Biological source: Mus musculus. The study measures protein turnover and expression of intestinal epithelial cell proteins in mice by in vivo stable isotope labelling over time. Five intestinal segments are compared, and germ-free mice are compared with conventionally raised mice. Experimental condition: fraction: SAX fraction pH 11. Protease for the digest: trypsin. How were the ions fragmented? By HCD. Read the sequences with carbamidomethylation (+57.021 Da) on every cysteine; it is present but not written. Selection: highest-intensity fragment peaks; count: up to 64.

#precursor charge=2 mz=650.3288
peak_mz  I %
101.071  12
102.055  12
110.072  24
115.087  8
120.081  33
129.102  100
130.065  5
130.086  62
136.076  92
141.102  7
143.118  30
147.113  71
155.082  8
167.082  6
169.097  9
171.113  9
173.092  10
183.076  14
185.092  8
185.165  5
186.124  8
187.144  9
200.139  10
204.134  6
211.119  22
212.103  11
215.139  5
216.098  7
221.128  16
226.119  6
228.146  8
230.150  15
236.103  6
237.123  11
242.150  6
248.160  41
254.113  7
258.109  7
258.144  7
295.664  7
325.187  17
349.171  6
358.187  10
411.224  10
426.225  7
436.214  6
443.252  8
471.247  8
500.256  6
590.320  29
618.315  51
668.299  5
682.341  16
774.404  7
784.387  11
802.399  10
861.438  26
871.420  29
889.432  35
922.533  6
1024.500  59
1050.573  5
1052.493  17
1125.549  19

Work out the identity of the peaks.
y1 +K 147.113; y2 +T 248.160; y3 +Y 411.224; y6 +PSS 682.341; b2 +AR 228.146; b4 +GW 471.247; b5 +F 618.315; b6(2+) +P 358.187; b7 +S 802.399; b8 +S 889.432; b9 +Y 1052.493; y1-H2O 129.102; y1-NH3 130.086; y2-H2O 230.150; b2-NH3 211.119; b7-H2O 784.387; b8-H2O 871.420; b8-H2O(2+) 436.214; a4 443.252; a5 590.320; a7 774.404; a8 861.438; a9 1024.500; int. PS-H2O 167.082; int. PS 185.092; imm. F 120.081; imm. Y 136.076

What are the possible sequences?
* ARGWFPSSYTK: 0.99

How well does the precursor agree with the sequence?
Referenced to the computed m/z of 650.3277, the error is +1.8 ppm.

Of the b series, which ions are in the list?
b2, b4, b5, b6, b7, b8 and b9.